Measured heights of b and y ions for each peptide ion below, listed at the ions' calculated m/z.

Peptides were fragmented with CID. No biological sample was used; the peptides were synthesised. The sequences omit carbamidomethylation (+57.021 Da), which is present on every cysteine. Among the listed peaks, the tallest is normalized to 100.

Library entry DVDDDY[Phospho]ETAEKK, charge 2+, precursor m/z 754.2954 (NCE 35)
215.103	2	b2
275.208	8	y2
330.130	3	b3
404.250	5	y3
445.157	3	b4
475.287	12	y4
532.221	9	y8++
560.183	7	b5
576.335	13	y5
589.734	31	y9++
647.248	100	y10++
681.243	3	b11++
696.782	44	y11++
705.378	26	y6
803.213	4	b6
932.256	5	b7
948.407	26	y7
1033.303	5	b8
1063.434	22	y8
1104.340	5	b9
1178.461	11	y9
1233.383	9	b10
1293.488	21	y10
1361.478	3	b11

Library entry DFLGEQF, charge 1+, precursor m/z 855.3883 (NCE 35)
263.103	3	b2
294.145	9	y2
376.187	10	b3
423.187	4	y3
433.208	6	b4
480.209	12	y4
562.251	42	b5
593.293	41	y5
690.309	100	b6
740.361	5	y6

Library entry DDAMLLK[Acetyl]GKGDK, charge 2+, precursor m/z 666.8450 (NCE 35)
231.061	11	b2
262.140	3	y2
302.098	43	b3
319.161	22	y3
394.237	2	y7++
415.210	5	b7++
433.139	20	b4
447.256	5	y4
450.779	11	y8++
504.278	61	y5
507.768	1	b9++
516.299	26	y9++
546.223	28	b5
551.818	100	y10++
593.792	1	b11++
609.332	46	y11++
659.307	10	b6
674.383	48	y6
787.467	92	y7
829.412	19	b7
886.434	5	b8
900.551	78	y8
1014.529	4	b9
1031.592	19	y9
1071.550	5	b10
1102.629	4	y10
1186.577	28	b11

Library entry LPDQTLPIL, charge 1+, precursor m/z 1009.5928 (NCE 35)
342.239	6	y3
454.230	9	b4
455.323	2	y4
555.277	25	b5
668.361	100	b6
684.429	4	y6
765.414	13	b7
878.498	58	b8
896.509	6	y8

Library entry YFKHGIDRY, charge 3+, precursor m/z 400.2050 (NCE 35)
283.650	30	y4++
288.650	7	b4++
311.139	6	b2
312.161	3	y5++
317.161	3	b5++
338.182	7	y2
373.703	5	b6++
380.690	53	y6++
431.216	1	b7++
444.738	50	y7++
453.209	30	y3
509.267	4	b8++
518.272	100	y8++
566.293	5	y4
576.293	2	b4
623.315	26	y5
760.374	13	y6

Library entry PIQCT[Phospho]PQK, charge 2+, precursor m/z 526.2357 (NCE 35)
211.144	23	b2
275.171	2	y2
339.203	22	b3
357.138	2	y5++
372.224	47	y3
421.167	6	y6++
477.709	100	y7++
499.233	20	b4
553.238	4	y4
680.247	3	b5
713.269	28	y5
777.300	3	b6
841.327	30	y6
905.359	8	b7
954.411	10	y7

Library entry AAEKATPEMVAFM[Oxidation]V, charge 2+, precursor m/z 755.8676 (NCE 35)
265.122	17	y2
272.124	2	b3
400.219	4	b4
412.190	24	y3
465.223	6	b9++
471.256	7	b5
483.227	35	y4
514.758	3	b10++
550.276	17	b11++
572.304	86	b6
582.296	21	y5
620.309	17	y11++
623.810	12	b12++
669.357	5	b7
684.831	11	y12++
697.328	84	b13++
713.336	11	y6
720.349	5	y13++
798.399	9	b8
842.379	3	y7
929.440	23	b9
939.431	99	y8
1028.508	100	b10
1040.479	11	y9
1099.545	45	b11
1111.516	4	y10
1239.611	6	y11
1246.614	45	b12

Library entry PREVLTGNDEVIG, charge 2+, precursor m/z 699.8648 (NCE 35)
254.161	2	b2
288.192	1	y3
383.204	2	b3
482.272	6	b4
491.751	10	b9++
532.261	2	y5
556.273	33	b10++
595.356	11	b5
605.807	100	b11++
662.349	40	b12++
804.373	4	y8
867.468	3	b8
917.457	2	y9
982.495	5	b9
1111.538	9	b10
1210.606	21	b11

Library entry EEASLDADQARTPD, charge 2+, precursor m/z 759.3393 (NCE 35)
231.098	34	y2
259.092	7	b2
330.130	11	b3
332.145	27	y3
401.688	12	y7++
417.162	34	b4
488.246	52	y4
494.720	7	y9++
530.246	21	b5
551.262	64	y10++
559.283	46	y5
593.770	9	b11++
594.778	14	y11++
630.297	34	y12++
644.294	57	b12++
645.273	45	b6
687.342	43	y6
692.821	45	b13++
694.818	43	y13++
716.310	100	b7
802.369	30	y7
831.337	16	b8
873.406	30	y8
959.395	20	b9
988.433	54	y9
1030.432	18	b10
1101.517	18	y10
1186.533	36	b11
1188.549	12	y11
1259.586	2	y12
1287.581	88	b12

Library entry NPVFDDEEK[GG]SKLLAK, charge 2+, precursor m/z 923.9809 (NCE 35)
311.171	17	b3
331.234	8	y3
444.318	18	y4
451.295	1	y7++
458.240	9	b4
572.413	3	y5
573.267	14	b5
580.338	4	y9++
594.762	1	b9++
638.278	6	b10++
659.445	15	y6
688.294	11	b6
695.365	8	y11++
702.326	3	b11++
758.868	30	b12++
768.899	28	y12++
815.410	31	b13++
817.336	15	b7
818.433	60	y13++
850.928	42	b14++
866.959	100	y14++
901.583	32	y7
946.379	7	b8
1030.625	11	y8
1159.668	24	y9
1188.517	13	b9
1274.695	25	y10
1275.549	26	b10
1389.722	30	y11
1403.644	9	b11
1516.728	10	b12
1536.790	40	y12
1629.812	12	b13
1635.859	2	y13
1700.849	3	b14